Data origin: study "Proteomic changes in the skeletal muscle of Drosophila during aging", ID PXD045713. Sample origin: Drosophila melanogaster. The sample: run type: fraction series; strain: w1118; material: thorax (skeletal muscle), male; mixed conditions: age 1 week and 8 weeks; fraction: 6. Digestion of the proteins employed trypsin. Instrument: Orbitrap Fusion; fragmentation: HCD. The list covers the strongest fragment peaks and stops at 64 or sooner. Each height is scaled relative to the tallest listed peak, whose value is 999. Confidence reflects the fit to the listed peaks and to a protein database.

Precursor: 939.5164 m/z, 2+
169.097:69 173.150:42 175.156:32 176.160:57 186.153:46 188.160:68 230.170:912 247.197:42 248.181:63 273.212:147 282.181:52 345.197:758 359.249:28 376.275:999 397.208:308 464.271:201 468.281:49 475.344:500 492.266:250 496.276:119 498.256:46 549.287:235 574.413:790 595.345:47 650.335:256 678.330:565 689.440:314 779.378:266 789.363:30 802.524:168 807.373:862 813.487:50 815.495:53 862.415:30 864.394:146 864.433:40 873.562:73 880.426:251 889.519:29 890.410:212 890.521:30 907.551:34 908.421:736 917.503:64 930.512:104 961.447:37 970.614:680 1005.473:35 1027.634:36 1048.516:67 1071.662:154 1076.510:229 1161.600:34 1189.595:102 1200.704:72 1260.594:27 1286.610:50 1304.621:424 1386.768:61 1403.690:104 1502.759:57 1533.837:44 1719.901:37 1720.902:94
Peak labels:
169.097  int(PA)
230.170  tag ion
282.181  int(PAL)
345.197  b1
359.249  y1-NH3
376.275  y1
397.208  int(PALD)
464.271  a2
475.344  y2
492.266  b2
496.276  int(PALDV)
549.287  b3
574.413  y3
595.345  int(PALDVV)
650.335  a4
678.330  b4
689.440  y4
779.378  a5
789.363  b5-H2O
802.524  y5
807.373  b5
873.562  y6
880.426  a6
890.410  b6-H2O
908.421  b6
930.512  precursor-H2O^2
970.614  y7
1005.473  b7
1048.516  a8
1071.662  y8
1076.510  b8
1161.600  a9
1189.595  b9
1200.704  y9
1286.610  b10-H2O
1304.621  b10
1386.768  y11
1403.690  b11
1502.759  b12
1533.837  y12
Sequence: [TMT6plex]-DFGEETPALDVVK[TMT6plex] [near certain]
Molecular formula: C79[13C]8H138N16[15N]2O27; Theoretical neutral mass: 1877.0188 Da; Precursor mass error: -0.3 ppm; Matched intensity: 90%